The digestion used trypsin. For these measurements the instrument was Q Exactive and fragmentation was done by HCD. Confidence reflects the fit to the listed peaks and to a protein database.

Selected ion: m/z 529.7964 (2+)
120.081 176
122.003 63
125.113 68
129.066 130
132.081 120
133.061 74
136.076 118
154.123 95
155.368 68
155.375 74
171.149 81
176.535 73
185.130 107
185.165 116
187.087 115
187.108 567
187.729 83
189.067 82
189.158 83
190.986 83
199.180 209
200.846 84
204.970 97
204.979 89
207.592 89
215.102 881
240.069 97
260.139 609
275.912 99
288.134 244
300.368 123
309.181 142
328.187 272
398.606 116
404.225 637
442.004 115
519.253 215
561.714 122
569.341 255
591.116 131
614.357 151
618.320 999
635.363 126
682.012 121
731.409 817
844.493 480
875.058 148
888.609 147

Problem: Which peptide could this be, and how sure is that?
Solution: DVLIVDTAGR (0.99)

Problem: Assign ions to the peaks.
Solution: int AG 129.07, a2 187.11, b2 215.10, b3 328.19, y4 404.23, y5 519.25, y6 618.32, y7 731.41, y8 844.49

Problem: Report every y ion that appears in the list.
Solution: y4, y5, y6, y7 and y8.